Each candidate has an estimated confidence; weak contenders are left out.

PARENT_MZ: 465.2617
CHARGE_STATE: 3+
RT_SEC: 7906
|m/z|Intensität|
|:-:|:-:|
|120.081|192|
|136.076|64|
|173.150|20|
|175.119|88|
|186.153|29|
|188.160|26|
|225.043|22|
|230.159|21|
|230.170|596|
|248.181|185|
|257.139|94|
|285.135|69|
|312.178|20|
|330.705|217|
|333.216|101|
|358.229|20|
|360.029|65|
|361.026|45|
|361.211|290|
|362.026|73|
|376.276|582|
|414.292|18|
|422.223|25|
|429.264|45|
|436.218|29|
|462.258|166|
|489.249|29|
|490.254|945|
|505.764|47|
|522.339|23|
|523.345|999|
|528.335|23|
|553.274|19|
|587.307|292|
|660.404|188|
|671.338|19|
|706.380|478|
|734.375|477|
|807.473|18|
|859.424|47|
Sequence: (+229.16)-MEPFHFK(+229.16) - near certain, 99%
Monoisotopic mass: 1392.7630 Da
Explained intensity: 85%
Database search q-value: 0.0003
Protein match: Plasma protease C1 inhibitor (SERPING1, P05155)
Location: 310-316
Stretches of unproven order: none
Peak labels: 120.081 [imm F], 230.170 [cleaved tag], 257.139 [FH-CO internal], 285.135 [FH internal], 330.705 [y3^2], 333.216 [a1], 361.211 [b1], 376.276 [y1], 436.218 [b5^2], 462.258 [a2], 490.254 [b2], 523.345 [y2], 587.307 [b3], 660.404 [y3], 706.380 [a4], 734.375 [b4], 807.473 [y4]

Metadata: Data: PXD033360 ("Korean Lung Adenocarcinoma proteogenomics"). Species of origin: Homo sapiens. The digesting enzyme was trypsin. Instrument: Q Exactive (fragmentation by HCD).